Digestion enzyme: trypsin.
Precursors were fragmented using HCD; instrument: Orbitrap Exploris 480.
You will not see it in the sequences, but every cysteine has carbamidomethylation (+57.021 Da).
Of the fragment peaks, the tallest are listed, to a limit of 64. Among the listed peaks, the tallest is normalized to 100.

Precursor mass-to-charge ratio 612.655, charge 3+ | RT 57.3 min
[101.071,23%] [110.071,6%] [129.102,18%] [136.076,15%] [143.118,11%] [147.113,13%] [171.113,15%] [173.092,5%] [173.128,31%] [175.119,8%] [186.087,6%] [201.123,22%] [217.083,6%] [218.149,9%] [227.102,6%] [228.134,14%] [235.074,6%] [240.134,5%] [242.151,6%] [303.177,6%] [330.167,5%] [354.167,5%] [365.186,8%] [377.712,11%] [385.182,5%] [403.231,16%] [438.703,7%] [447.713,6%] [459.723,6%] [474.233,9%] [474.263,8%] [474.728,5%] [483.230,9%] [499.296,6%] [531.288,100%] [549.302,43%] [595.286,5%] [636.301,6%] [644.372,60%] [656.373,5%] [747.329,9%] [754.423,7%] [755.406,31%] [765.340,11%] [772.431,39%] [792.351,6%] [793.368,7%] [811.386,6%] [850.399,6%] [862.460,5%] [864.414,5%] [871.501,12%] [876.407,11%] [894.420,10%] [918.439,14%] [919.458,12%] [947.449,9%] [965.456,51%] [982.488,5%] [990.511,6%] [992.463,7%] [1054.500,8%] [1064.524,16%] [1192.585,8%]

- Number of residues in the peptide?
  It has 18 residues.

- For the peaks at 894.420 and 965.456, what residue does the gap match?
  The residue matching the gap of 71.036 is alanine (A), residue mass 71.037.

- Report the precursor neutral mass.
  Mass (neutral) 1834.943 Da, computed as (m/z − 1.00728) × 3.

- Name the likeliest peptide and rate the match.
  TVEKN[Deamidated]GYTAVQLGAGQAK (fairly confident, 95%)

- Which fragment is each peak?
  - y6, 531.288
- y7, 644.372
- b9, 965.456
- y8, 772.431
- a2, 173.128
- y8-NH3, 755.406
- Q immonium, 101.071
- b2, 201.123
- y1-H2O, 129.102
- y4, 403.231
- b10, 1064.524
- Y immonium, 136.076
- internal AV, 171.113
- internal VQ, 228.134
- y1, 147.113
- y9, 871.501
- b8-H2O, 876.407
- internal AV-CO, 143.118
- b8, 894.420
- b9++, 483.230
- y2, 218.149
- b9-H2O, 947.449
- y5, 474.263
- b11, 1192.585
- b8-H2O++, 438.703
- b7, 793.368
- b8++, 447.713
- internal QL, 242.151
- internal GQ, 186.087
- internal TA, 173.092
- b3, 330.167

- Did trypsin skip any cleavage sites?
  Missed after K4; count 1.

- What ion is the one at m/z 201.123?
  The peak at m/z 201.123 is the ion b2, which here means the first 2 residues (TV), charge 1+.

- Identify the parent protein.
  Large ribosomal subunit protein uL3 (rplC, Q1MIE1, Rhizobium johnstonii), residues 40 to 57; it is shared, with other genes numbering 1.

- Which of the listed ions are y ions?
  y1, y2, y4, y5, y6, y7, y8 and y9.